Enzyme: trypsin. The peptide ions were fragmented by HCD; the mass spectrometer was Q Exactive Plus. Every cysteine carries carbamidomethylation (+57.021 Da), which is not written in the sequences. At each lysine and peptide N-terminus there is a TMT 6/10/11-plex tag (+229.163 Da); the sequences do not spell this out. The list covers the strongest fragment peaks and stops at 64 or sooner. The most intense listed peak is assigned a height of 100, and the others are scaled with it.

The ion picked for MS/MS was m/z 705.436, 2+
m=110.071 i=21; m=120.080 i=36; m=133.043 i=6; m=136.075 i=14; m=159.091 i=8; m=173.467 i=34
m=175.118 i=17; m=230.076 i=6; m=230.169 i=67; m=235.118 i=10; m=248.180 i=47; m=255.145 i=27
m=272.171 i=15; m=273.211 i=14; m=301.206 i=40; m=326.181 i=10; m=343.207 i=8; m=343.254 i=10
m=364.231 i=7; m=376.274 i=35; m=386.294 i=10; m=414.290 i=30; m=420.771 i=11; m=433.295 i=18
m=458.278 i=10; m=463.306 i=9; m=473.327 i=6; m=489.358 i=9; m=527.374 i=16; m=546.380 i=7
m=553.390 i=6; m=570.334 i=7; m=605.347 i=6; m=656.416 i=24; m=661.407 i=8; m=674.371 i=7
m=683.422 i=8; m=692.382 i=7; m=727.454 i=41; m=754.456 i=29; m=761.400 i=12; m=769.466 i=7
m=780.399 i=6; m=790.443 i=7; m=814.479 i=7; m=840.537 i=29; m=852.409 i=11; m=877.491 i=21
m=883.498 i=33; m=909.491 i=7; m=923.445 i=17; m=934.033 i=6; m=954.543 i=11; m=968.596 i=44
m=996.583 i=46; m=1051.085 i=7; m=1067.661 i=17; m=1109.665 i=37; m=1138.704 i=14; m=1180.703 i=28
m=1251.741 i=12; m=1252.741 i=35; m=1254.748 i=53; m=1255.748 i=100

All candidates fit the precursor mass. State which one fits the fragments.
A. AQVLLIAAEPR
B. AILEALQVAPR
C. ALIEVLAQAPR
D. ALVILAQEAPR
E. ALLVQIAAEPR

Candidate B. Matches among the b and y ions: 6 for A, 18 for B, 13 for C, 9 for D and 9 for E.

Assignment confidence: near certain, 99%
Peak assignments: y1 +R at 175.118 | y2 +P at 272.171 | y3 +A at 343.207 | y5 +QV at 570.334 | y6 +L at 683.422 | y7 +A at 754.456 | y8 +E at 883.498 | y9 +L at 996.583 | y10 +I at 1109.665 | b1 +A at 301.206 | b2 +I at 414.290 | b3 +L at 527.374 | b4 +E at 656.416 | b5 +A at 727.454 | b6 +L at 840.537 | b7 +Q at 968.596 | b8 +V at 1067.661 | b9 +A at 1138.704 | y2-NH3 at 255.145 | y3-NH3 at 326.181 | a1 at 273.211 | a2 at 386.294 | whole tag at 230.169